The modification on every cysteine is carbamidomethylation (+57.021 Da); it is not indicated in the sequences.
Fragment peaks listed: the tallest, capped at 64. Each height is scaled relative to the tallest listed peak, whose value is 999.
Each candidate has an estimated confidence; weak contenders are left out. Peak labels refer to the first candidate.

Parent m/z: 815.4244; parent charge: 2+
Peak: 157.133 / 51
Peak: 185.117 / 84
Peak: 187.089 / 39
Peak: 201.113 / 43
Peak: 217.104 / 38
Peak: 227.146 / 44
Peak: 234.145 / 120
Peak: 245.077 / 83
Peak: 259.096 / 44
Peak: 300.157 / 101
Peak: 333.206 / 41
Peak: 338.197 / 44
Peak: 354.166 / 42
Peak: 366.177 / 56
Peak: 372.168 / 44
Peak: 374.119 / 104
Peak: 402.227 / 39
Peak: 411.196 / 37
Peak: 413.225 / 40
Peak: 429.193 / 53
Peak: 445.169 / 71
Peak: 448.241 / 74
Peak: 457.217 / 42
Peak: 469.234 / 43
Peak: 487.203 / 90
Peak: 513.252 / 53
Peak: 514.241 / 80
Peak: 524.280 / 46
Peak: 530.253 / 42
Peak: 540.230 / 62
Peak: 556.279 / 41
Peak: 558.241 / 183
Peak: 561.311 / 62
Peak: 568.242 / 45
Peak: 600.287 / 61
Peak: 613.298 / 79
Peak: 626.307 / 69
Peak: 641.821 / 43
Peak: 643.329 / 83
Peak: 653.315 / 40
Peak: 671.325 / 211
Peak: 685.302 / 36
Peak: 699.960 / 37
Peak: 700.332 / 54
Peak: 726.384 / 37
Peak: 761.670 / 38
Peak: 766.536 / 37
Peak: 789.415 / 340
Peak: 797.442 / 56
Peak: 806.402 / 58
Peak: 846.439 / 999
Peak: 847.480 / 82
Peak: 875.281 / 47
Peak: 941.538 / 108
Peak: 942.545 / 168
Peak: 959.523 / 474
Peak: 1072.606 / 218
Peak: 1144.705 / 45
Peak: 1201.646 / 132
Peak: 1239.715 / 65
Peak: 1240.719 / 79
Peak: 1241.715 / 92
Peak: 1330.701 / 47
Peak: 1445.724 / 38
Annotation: 234.15 y2, 448.24 y4, 789.42 y7, 846.44 y8, 959.52 y9, 1072.61 y10, 1201.65 y11, 1330.70 y12, 1445.72 y13, 300.16 b3, 429.19 b4, 558.24 b5, 671.33 b6, 540.23 b5-H2O, 653.32 b6-H2O, 157.13 a2, 643.33 a6, 245.08 internal-DE, 374.12 internal-DEE, 487.20 internal-DEEL, 556.28 internal-PMLDV
Match: LADEELLGPMLDVSK 0.99
Error: +0.7 ppm | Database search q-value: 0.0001 | Source protein: proline--tRNA ligase (TGME49_219850, S8G8I1) | Residues: 215-229 | Taxon: Toxoplasma gondii | Order not shown by the fragments: L1-A2, P9-L11, D12-V13, S14-K15

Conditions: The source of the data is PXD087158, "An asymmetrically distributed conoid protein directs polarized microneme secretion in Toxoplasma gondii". In terms of species, the sample is from Toxoplasma gondii ME49. Sample conditions: extract: streptavidin enrichment of biotinylated proteins, in-gel tryptic digest. Cleaved with trypsin.